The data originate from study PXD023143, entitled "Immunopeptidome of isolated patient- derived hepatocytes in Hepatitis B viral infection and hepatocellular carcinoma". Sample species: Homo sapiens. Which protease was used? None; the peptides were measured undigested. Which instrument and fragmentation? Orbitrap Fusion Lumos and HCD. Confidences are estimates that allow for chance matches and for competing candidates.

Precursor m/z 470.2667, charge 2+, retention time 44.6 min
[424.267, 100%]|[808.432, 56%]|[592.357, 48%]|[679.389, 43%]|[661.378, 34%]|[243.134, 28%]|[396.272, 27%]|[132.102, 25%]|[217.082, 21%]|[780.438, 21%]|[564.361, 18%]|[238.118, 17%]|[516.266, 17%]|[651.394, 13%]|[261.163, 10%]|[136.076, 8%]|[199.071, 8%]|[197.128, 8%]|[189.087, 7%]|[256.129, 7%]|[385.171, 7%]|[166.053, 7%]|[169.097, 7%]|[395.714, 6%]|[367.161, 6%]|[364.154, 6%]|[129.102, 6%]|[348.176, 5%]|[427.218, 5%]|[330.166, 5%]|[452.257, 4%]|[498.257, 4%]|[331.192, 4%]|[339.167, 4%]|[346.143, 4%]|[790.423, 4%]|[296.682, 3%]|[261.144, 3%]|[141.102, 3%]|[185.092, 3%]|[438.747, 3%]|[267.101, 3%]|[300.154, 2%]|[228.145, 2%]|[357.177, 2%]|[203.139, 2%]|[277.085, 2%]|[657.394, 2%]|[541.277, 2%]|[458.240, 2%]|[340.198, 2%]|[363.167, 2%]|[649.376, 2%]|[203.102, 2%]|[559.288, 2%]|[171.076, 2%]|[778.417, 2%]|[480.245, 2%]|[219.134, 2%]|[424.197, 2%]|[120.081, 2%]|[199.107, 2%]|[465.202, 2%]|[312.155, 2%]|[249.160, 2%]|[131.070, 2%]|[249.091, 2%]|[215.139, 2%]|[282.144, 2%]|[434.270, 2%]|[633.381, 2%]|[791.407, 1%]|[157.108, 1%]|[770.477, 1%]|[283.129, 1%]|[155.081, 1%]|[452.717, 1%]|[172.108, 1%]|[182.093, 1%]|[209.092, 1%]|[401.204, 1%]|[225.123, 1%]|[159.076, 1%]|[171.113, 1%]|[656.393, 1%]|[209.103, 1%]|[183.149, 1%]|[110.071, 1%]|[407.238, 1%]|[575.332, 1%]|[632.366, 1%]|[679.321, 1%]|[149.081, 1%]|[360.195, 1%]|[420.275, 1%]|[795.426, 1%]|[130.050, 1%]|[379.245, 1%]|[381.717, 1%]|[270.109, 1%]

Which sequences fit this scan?
1) RAPVPASEL [99%]

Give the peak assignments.
b_4 = 424.267; b_8 = 808.432; b_6 = 592.357; b_7 = 679.389; b_7-H2O = 661.378; y_2-H2O = 243.134; a_4 = 396.272; y_1 = 132.102; int(SE) = 217.082; a_8 = 780.438; a_6 = 564.361; int(PAS-H2O) = 238.118; y_5 = 516.266; a_7 = 651.394; b_5++ = 261.163; int(SE-H2O) = 199.071; int(PV) = 197.128; int(SE-CO) = 189.087; int(PAS) = 256.129; int(PASE) = 385.171; int(AP) = 169.097; b_8-H2O++ = 395.714; y_3 = 348.176; y_3-H2O = 330.166; y_5-H2O = 498.257; b_7-H2O++ = 331.192; b_8-H2O = 790.423; b_6++ = 296.682; y_2 = 261.144; int(AP-CO) = 141.102; b_2 = 228.145; b_7++ = 340.198; b_8-NH3 = 791.407; y_4-H2O = 401.204; int(AS) = 159.076; b_4-NH3 = 407.238; b_6-NH3 = 575.332